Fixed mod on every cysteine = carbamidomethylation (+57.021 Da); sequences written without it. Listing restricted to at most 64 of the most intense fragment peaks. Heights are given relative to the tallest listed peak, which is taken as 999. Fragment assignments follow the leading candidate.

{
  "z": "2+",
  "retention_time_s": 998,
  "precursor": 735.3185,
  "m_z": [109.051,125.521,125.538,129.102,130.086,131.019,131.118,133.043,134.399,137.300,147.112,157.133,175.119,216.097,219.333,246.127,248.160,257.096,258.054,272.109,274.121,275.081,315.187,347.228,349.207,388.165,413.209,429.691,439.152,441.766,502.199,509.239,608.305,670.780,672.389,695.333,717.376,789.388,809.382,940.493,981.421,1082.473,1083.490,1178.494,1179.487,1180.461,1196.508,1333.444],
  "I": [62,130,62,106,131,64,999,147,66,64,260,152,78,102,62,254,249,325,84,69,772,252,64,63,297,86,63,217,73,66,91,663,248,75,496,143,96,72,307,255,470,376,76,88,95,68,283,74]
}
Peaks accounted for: y1 +K (147.112) | y2 +T (248.160) | y3 +T (349.207) | y4 +C (509.239) | y5 +V (608.305) | y6 +S (695.333) | y7 +N (809.382) | y9 +GD (981.421) | y10 +T (1082.473) | y11 +N (1196.508) | b2 +LC (274.121) | b3 +N (388.165) | y1-H2O (129.102) | y1-NH3 (130.086) | y11-H2O (1178.494) | y11-NH3 (1179.487) | a2 (246.127) | internal NT (216.097) | internal CN (275.081) | imm. C(cam) (133.043)
Proposed peptide: LCNTGDNSVCTTK, 0.99
PTMs: only the fixed ones
Formula: C56H96N18O24S2
Monoisotopic mass: 1468.6286 Da
Precursor error: -4.2 ppm
Intensity explained: 57%
Taxon: Homo sapiens
Precursor neutral mass: 1468.622 Da

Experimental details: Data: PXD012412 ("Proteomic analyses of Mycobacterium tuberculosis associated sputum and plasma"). Species listed for the study: Mycobacterium tuberculosis and Homo sapiens. Proteins digested by filter-aided sample preparation (FASP) with trypsin; shotgun LC-MS/MS on an Ultimate 3000 nano-LC coupled to a Q Exactive mass spectrometer, data-dependent acquisition. Digestion was done with trypsin. Fragmentation by HCD; spectra measured on Q Exactive.